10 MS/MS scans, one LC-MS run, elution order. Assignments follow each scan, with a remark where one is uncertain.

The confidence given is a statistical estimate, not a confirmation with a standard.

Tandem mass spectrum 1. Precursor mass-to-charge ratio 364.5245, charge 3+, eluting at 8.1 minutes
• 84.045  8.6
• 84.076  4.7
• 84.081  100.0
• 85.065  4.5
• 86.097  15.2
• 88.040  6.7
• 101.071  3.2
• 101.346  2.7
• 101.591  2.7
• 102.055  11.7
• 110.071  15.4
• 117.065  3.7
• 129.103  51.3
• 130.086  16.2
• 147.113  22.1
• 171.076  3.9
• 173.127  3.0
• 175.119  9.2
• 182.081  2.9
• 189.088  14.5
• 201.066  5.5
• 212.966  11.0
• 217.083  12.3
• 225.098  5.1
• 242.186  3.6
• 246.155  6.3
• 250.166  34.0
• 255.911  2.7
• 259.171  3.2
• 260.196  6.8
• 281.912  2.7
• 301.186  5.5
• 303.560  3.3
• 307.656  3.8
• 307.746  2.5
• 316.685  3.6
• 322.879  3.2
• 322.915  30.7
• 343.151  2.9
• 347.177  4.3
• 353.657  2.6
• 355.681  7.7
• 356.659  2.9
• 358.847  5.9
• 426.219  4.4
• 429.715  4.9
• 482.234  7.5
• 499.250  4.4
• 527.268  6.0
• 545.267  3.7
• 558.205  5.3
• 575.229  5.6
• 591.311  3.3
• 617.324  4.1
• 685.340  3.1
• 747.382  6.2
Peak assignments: 147.113: y1, 260.196: y2, 259.171: y4^2, 316.685: y5^2, 747.382: y6, 482.234: y8^2, 575.229: b5, 129.103: y1-H2O, 130.086: y1-NH3, 242.186: y2-H2O, 250.166: y4-H2O^2, 429.715: y7-H2O^2, 558.205: b5-NH3, 358.847: parent-NH3^3, 84.045: imm E-H2O, 84.081: imm K-NH3, 86.097: imm L/I, 88.040: imm D, 102.055: imm E
Candidate peptides:
1. KSEDDEKLK - fairly high, 95%
Modified residues: none
Backbone bonds with an ion: 6 of 8
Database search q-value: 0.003

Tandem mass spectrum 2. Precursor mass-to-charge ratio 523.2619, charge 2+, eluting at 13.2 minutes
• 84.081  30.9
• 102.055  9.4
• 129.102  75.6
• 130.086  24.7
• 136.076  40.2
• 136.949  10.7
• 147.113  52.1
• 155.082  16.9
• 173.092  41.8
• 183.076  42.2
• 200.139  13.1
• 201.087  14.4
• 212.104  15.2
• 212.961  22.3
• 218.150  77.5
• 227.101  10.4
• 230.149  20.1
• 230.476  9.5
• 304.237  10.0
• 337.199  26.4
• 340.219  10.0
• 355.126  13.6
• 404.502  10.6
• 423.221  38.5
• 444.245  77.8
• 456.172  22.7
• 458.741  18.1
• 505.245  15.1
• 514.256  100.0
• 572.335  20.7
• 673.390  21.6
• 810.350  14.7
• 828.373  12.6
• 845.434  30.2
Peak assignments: 147.113: y1, 218.150: y2, 845.434: y8, 423.221: y8^2, 201.087: b2, 828.373: b8, 129.102: y1-H2O, 130.086: y1-NH3, 200.139: y2-H2O, 183.076: b2-H2O, 173.092: a2, 514.256: parent-H2O^2, 84.081: imm K-NH3, 102.055: imm E
Candidate peptides:
1. AEEDAALQAK - low, 40%

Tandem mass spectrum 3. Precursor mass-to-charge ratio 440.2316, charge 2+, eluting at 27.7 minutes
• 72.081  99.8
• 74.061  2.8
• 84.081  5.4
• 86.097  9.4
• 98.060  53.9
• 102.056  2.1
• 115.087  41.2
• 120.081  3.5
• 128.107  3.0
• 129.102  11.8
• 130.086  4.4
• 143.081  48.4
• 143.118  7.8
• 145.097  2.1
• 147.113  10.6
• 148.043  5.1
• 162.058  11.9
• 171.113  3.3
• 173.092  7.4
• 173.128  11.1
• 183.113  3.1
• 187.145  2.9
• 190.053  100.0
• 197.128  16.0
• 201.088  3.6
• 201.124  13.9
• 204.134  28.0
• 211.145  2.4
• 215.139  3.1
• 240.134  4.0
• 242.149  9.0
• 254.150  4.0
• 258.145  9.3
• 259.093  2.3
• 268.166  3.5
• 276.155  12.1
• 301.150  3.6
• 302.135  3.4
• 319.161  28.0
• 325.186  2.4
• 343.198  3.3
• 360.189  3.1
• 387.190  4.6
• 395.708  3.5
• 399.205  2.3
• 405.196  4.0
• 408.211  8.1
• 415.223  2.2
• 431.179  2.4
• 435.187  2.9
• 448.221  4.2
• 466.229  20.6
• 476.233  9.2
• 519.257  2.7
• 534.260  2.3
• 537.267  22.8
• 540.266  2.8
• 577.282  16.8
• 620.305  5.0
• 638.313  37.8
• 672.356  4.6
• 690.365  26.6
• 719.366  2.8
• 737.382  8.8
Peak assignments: 147.113: y1, 276.155: y2, 537.267: y5, 201.124: b2, 343.198: b4, 129.102: y1-H2O, 130.086: y1-NH3, 258.145: y2-H2O, 519.257: y5-H2O, 183.113: b2-H2O, 254.150: b3-H2O, 325.186: b4-H2O, 74.061: a1, 173.128: a2, 242.149: VAA internal, 72.081: imm V, 84.081: imm K-NH3, 102.056: imm E, 120.081: imm F
Candidate peptides:
1. TVAAFGGEK - medium, 70%

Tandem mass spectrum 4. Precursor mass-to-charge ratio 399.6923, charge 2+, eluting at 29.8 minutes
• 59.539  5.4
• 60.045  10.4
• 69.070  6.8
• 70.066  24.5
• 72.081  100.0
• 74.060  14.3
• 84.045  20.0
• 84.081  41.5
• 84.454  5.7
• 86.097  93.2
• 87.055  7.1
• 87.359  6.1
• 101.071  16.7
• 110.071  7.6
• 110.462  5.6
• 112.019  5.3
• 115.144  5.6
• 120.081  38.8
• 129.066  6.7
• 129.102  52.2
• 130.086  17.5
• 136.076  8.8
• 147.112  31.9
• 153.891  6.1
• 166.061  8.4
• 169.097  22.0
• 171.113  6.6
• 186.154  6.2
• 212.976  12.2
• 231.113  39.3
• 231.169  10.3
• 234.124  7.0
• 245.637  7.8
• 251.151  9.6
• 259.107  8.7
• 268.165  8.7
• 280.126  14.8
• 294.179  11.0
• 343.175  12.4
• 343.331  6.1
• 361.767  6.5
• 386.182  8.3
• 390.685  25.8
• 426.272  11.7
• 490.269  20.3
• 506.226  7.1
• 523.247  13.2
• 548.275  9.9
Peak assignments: no assignments
Candidate peptides: unidentified

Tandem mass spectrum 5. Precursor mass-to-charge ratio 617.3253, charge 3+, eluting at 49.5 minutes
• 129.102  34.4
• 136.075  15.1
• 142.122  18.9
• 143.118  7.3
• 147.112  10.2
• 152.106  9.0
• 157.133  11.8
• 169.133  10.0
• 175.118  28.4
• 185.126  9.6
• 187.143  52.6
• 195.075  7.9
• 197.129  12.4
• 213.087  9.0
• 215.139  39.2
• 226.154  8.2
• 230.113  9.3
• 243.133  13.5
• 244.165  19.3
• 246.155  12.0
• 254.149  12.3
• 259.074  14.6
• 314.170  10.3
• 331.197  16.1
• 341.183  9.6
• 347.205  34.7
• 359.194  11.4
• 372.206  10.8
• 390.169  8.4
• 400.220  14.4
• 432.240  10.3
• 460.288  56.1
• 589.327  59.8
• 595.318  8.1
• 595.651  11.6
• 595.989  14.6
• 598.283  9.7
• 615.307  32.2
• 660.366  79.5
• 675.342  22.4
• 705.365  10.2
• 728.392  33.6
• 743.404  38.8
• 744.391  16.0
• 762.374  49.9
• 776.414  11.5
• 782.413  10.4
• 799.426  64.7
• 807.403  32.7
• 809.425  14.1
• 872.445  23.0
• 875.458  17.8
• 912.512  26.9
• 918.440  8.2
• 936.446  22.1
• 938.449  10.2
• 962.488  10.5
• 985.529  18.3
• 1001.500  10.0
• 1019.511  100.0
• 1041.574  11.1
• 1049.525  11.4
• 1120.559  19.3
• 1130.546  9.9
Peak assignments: no assignments
Candidate peptides: unidentified

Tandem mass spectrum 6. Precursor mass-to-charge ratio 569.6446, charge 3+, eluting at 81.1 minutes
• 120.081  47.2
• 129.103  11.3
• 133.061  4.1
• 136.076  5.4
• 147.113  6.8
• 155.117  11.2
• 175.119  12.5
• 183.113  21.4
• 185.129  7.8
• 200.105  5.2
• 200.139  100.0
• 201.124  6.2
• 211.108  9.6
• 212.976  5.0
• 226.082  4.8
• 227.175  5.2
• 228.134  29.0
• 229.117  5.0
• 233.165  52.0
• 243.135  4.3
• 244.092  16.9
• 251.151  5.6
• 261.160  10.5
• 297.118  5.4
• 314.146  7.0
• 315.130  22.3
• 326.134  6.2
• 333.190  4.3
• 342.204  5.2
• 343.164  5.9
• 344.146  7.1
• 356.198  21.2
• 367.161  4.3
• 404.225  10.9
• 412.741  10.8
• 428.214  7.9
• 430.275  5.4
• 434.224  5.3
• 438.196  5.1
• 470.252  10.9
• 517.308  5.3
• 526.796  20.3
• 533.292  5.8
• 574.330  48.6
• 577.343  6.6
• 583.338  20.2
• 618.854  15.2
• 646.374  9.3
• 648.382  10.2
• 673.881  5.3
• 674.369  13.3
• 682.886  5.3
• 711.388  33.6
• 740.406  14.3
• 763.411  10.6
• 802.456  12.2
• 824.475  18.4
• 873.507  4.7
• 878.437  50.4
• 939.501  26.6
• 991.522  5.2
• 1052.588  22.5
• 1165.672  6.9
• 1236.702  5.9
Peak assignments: no assignments
Candidate peptides: no peptide assigned
Seems to contain ions of: NLNQALLDLHGLASAR/3 at m/z 569.32, with 175.119: y1, 228.134: b2, 333.190: y3, 404.225: y4, 517.308: y5, 574.330: y6, 711.388: y7, 824.475: y8, 939.501: y9, 1052.588: y10, 1165.672: y11, 1236.702: y12

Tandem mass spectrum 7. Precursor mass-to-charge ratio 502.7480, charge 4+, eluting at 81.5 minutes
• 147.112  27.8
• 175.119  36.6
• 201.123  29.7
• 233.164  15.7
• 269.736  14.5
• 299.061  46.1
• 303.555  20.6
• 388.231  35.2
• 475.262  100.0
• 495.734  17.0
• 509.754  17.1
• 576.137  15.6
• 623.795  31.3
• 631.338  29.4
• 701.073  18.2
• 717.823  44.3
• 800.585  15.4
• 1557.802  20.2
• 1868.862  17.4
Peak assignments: 175.119: y1, 388.231: y3, 475.262: y4, 623.795: b10^2, 717.823: b12^2
Candidate peptides:
1. SEEVHWLHLDMGVSNVR - fairly high, 90%
Modified residues: none
Backbone bonds with an ion: 5 of 16
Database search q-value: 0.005
Taxon: Bos taurus

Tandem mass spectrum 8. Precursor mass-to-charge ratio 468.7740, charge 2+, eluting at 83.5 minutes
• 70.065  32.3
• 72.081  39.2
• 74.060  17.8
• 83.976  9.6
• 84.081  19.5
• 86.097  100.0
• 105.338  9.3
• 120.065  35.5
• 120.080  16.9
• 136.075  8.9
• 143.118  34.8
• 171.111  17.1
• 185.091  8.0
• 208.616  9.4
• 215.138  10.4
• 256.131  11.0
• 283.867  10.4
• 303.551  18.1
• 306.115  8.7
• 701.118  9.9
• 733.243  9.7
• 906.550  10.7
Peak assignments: 120.065: y1, 171.111: b2, 143.118: a2, 215.138: LT internal, 74.060: imm T, 86.097: imm L/I, 120.080: imm F
Candidate peptides:
1. GLLTLFATT - very low, 30%

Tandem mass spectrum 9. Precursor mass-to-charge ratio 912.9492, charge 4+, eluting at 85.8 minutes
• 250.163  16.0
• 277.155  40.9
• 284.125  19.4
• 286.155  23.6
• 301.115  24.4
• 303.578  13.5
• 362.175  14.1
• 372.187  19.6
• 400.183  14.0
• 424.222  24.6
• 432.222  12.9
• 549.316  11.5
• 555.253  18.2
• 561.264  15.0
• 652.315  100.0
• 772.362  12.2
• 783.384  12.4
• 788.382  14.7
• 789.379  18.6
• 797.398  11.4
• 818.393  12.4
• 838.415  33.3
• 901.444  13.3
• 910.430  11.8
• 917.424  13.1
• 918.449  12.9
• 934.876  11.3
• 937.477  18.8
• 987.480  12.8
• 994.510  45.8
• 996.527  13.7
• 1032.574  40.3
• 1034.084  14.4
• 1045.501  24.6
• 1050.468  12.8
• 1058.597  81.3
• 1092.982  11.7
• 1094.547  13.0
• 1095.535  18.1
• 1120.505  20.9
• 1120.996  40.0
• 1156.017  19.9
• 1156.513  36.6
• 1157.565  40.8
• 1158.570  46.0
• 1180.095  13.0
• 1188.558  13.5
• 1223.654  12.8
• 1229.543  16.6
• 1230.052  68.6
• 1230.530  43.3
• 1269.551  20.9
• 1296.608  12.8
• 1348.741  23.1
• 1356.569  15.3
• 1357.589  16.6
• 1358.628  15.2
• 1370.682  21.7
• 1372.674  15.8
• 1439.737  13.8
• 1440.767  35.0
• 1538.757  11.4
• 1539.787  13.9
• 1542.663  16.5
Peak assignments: no assignments
Candidate peptides: no peptide assigned
Seems to contain ions of: GENVATTEVADTVGLVDFVEEVNVYGVSVPGHEGR/4 at m/z 911.95, with 301.115: b3, 400.183: b4, 652.315: y6, 838.415: y8, 994.510: y10, 1157.565: y11, 1370.682: y13

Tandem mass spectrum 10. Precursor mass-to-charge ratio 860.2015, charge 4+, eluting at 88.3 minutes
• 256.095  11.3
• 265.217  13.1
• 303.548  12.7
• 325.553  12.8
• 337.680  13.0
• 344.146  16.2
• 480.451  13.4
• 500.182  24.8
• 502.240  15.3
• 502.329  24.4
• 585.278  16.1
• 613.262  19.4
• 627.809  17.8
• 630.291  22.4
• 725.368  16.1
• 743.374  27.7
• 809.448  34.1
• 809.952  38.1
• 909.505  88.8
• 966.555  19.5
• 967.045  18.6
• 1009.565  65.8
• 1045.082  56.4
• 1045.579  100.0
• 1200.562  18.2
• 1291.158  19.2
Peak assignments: no assignments
Candidate peptides: unassigned

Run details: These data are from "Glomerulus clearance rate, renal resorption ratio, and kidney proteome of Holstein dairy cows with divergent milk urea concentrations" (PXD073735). Sample species: Bos taurus. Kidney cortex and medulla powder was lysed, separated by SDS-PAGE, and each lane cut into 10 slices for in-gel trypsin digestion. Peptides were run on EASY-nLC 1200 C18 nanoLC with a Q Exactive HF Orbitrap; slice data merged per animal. Digestion enzyme: trypsin. These spectra were measured on Q Exactive HF.